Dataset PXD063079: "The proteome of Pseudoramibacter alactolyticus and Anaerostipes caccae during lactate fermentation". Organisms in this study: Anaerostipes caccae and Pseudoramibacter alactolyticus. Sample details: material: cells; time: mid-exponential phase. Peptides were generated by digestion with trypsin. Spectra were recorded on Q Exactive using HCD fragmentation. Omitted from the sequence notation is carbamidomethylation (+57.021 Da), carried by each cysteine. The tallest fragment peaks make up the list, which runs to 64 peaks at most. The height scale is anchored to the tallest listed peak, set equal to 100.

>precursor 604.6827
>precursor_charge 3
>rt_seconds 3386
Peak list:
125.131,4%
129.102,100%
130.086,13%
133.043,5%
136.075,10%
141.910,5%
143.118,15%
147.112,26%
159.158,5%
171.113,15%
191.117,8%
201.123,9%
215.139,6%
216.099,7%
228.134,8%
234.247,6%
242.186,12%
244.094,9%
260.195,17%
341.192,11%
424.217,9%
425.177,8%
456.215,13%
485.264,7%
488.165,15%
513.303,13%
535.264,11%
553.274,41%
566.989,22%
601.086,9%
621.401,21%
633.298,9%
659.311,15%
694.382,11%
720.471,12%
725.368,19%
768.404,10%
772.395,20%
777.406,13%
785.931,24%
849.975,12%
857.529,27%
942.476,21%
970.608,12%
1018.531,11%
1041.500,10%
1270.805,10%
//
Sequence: IKNEEDILHVLTFLK
Reliability: almost certain
Could also be: none
Modified residues: none | Monoisotopic mass: 1811.0193 Da | Precursor mass error: +3.9 ppm | Explained intensity: 51% | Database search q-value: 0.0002 | Protein: Tagatose-6-phosphate kinase (pfkB, B0MEG3) | Position in protein: 214-228 | Taxon: Anaerostipes caccae | Precursor neutral mass: 1811.026 Da
Interpreted peaks: [(147.112, "y1"), (260.195, "y2"), (621.401, "y5"), (720.471, "y6"), (857.529, "y7"), (970.608, "y8"), (785.931, "y13(2+)"), (849.975, "y14(2+)"), (566.989, "y14(3+)"), (242.186, "b2"), (485.264, "b4"), (129.102, "y1-18"), (130.086, "y1-17"), (777.406, "y13-17(2+)"), (694.382, "b12-18(2+)"), (768.404, "b13-17(2+)"), (488.165, "internal NEED")]